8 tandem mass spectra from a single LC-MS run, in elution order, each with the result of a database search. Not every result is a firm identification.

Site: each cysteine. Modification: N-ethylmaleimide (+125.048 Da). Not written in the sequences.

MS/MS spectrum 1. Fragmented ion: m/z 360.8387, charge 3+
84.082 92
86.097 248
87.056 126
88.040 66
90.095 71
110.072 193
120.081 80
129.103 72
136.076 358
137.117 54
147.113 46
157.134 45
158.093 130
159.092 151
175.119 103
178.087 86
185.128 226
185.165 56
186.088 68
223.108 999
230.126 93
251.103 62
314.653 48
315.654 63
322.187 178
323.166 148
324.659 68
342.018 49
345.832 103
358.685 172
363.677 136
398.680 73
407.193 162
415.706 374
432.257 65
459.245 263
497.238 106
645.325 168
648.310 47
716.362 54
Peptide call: SYNAWHHR[Label:13C(6)15N(4)], very high
Modifications: a heavy SILAC label on R8
Assignments: 223.108 a2; 415.706 y6^2+; 136.076 imm(Y); 459.245 y3; 185.128 y1; 110.072 imm(H); 322.187 y2; 358.685 y5^2+; 645.325 y4; 407.193 y6-17^2+; 159.092 imm(W); 323.166 y4^2+; 158.093 internal-NA-28; 87.056 imm(N); 497.238 y7^2+; 230.126 y3^2+; 186.088 internal-NA; 251.103 b2; 716.362 y5; 314.653 y4-17^2+

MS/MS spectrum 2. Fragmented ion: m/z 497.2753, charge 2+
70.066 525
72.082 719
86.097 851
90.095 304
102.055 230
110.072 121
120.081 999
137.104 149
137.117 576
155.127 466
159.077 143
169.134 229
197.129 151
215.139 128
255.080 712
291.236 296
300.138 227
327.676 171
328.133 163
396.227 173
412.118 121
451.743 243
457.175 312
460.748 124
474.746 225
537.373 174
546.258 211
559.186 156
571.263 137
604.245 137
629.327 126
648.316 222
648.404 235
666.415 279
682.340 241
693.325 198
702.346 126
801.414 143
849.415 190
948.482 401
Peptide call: CVEFVK[Label:13C(6)15N(2)]K[Label:13C(6)15N(2)], very high
Modifications: a heavy SILAC label on K6 and a heavy SILAC label on K7
Assignments: 120.081 imm(F); 72.082 imm(V); 137.117 y1-18; 155.127 y1; 457.175 b3; 291.236 y2; 666.415 y5; 648.404 y5-18; 102.055 imm(E); 300.138 a2; 537.373 y4; 328.133 b2; 604.245 b4

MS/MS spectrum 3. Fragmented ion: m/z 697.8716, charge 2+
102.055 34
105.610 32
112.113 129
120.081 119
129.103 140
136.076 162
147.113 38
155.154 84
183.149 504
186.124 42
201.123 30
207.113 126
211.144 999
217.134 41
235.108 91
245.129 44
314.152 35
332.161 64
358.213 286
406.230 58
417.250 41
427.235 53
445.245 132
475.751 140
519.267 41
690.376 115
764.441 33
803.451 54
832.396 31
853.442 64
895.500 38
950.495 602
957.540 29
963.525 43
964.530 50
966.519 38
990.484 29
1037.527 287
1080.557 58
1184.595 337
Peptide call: [Delta:H(2)C(2)]-IAFSPYGNITSAK, high
Modifications: an acetaldehyde adduct on the N-terminus
Assignments: 211.144 b2; 950.495 y9; 183.149 a2; 1184.595 y11; 1037.527 y10; 358.213 b3; 136.076 imm(Y); 129.103 y1-18; 475.751 y9^2+; 445.245 b4; 112.113 a1; 207.113 internal-FS-28; 120.081 imm(F); 690.376 y7; 235.108 internal-FS; 332.161 internal-FSP; 853.442 y8; 406.230 y4; 427.235 b4-18; 417.250 a4; 519.267 y10^2+; 147.113 y1; 314.152 internal-FSP-18; 201.123 y2-17

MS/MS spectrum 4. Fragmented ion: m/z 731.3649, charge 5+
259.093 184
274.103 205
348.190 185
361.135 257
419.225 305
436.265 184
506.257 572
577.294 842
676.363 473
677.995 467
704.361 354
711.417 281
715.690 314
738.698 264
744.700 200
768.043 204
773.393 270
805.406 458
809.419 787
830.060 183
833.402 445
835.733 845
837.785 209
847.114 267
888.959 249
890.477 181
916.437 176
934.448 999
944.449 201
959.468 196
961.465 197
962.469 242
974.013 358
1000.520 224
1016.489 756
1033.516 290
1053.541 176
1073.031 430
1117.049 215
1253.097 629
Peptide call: TLHCRPIASLDHFTAENLSSADLVEEVASGTNK at M+2, high
Modifications: only the fixed ones
Assignments: 934.448 y9; 835.733 b22^3+; 577.294 y6; 1016.489 b17^2+; 1253.097 b22^2+; 506.257 y5; 676.363 y7; 677.995 b17^3+; 805.406 y8; 833.402 b6; 1073.031 b18^2+; 715.690 b18^3+; 419.225 y4; 1033.516 y10; 361.135 internal-SSAD; 274.103 internal-SAD; 744.700 b19^3+; 959.468 b16^2+; 259.093 internal-EE; 916.437 y9-18

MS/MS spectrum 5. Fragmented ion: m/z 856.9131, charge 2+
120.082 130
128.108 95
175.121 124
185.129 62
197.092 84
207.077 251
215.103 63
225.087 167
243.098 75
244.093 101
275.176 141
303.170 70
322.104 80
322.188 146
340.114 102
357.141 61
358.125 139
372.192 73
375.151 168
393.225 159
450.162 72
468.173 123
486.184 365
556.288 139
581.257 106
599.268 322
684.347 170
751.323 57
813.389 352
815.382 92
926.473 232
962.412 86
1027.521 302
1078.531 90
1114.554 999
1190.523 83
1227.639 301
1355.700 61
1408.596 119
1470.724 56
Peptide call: [Acetyl]-EADQLSTLEQYAFR, moderate
Assignments: 1114.554 y9; 486.184 b4; 813.389 y6; 599.268 b5; 1027.521 y8; 1227.639 y10; 926.473 y7; 684.347 y5; 225.087 b2-18; 393.225 y3; 322.188 y2; 358.125 b3; 556.288 y4; 120.082 imm(F); 175.121 y1; 468.173 b4-18; 581.257 b5-18; 340.114 b3-18; 244.093 internal-DQ; 243.098 b2; 215.103 a2; 1355.700 y11; 1470.724 y12

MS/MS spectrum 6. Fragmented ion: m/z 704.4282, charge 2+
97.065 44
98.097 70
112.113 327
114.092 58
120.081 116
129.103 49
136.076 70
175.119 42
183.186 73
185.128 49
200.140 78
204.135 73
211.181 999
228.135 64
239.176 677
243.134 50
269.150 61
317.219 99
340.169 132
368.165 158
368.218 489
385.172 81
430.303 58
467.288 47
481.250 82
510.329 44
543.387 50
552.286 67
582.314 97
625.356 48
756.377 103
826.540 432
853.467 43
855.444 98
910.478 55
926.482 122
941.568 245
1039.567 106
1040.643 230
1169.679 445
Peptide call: [Delta:H(2)C(2)]-VLEVDPSVLILGK, moderate
Assignments: 211.181 a2; 239.176 b2; 368.218 b3; 1169.679 y11; 826.540 y8; 941.568 y9; 1040.643 y10; 317.219 y3; 582.314 b5; 204.135 y2; 98.097 a1; 430.303 y4; 543.387 y5; 243.134 internal-LE; 129.103 y1-18; 467.288 b4; 510.329 internal-PSVLI

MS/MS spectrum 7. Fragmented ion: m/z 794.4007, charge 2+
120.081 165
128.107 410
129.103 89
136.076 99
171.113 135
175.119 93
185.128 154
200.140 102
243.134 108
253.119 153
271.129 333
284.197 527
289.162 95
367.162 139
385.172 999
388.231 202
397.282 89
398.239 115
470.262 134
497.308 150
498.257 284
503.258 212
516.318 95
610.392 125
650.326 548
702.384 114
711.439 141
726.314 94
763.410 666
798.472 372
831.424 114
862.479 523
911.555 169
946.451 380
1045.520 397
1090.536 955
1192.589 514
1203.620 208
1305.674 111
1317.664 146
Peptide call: [Acetyl]-LDNLCVIFDVNR, moderate
Assignments: 385.172 b3; 1090.536 y8; 763.410 y6; 650.326 y5; 862.479 y7; 128.107 a1; 271.129 b2; 498.257 b4; 503.258 y4; 1203.620 y9; 388.231 y3; 120.081 imm(F); 253.119 b2-18; 1317.664 y10; 367.162 b3-18; 470.262 a4; 243.134 a2; 289.162 y2; 726.314 b5; 175.119 y1

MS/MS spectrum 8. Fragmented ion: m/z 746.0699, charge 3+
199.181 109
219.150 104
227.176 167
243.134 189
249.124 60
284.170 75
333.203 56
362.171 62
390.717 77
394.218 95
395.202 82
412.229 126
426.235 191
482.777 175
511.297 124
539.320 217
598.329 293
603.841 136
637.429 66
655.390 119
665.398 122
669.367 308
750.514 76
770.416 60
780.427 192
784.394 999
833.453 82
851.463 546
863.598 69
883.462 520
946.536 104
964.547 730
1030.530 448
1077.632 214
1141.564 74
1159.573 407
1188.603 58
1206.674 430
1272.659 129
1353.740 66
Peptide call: IPGTPSLNALIEFVDASVQEK[Label:13C(6)15N(2)], very high
Modifications: a heavy SILAC label on K21
Assignments: 784.394 y7; 964.547 b10; 851.463 b9; 883.462 y8; 1030.530 y9; 1206.674 b12; 1159.573 y10; 669.367 y6; 598.329 y5; 1077.632 b11; 780.427 b8; 243.134 internal-IE; 227.176 internal-LI; 1272.659 y11; 412.229 y3; 511.297 y4; 199.181 internal-LI-28; 946.536 b10-18; 394.218 y3-18; 395.202 y3-17; 833.453 b9-18; 284.170 y2; 1141.564 y10-18; 1353.740 b13; 362.171 internal-FVD

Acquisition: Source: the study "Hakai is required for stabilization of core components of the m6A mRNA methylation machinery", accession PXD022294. The sample material stems from Drosophila melanogaster. S2R+ cells depleted by dsRNA over 6 days, MG132 for 6 h before RIPA lysis; SILAC heavy/light lysates mixed 1:1, in-gel trypsin digestion, C18 StageTips; LC-MS/MS on Q Exactive Plus, MaxQuant quantification. Sample details: strain: S2R+; material: cells; silac mix: Hakai knockdown (heavy) vs lacZ control knockdown (light), forward. Proteins were digested with trypsin. Tandem mass spectra were obtained on Q Exactive Plus by means of HCD fragmentation.